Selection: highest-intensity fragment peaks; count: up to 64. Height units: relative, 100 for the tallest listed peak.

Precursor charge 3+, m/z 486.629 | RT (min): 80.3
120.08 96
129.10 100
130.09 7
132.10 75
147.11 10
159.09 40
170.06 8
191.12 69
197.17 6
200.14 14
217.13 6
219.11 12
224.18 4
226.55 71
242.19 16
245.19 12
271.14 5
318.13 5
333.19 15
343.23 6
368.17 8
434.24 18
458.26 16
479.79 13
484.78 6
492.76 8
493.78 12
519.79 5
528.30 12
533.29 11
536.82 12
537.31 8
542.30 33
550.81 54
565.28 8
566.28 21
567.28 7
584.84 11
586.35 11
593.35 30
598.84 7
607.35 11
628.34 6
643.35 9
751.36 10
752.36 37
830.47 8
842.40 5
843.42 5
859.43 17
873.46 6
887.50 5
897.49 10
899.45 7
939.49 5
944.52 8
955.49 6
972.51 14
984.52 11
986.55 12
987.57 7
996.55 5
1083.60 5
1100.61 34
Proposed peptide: KLTDKPFGVNIIL (prob. 99%)
Explained intensity: 37%
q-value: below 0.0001
Observed mass: 1456.865 Da
Specificity: one end was not made by the enzyme
Residues whose order the peaks leave open: K1-L2, P6-F7
What each peak is:
imm. F	120.08
y1	132.10
b2-H2O	224.18
b2	242.19
y2	245.19
internal-GVN	271.14
b3	343.23
b4	458.26
b9-H2O^2	484.78
b9^2	493.78
b10-NH3^2	542.30
b10^2	550.81
b5	586.35
b11-NH3^2	598.84
b11^2	607.35
internal-PFGVNI	628.34
b7	830.47
b8	887.50
b10	1100.61

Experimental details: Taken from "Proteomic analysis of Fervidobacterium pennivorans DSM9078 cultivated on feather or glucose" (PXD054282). Sampled organism(s): Fervidobacterium pennivorans DSM 9078. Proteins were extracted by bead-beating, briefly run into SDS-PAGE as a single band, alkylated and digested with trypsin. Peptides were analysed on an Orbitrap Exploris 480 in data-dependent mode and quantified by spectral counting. Experimental condition: strain: DSM 9078; genome: CP003260. The digest was prepared with trypsin. Mass spectrometer: Orbitrap Exploris 480.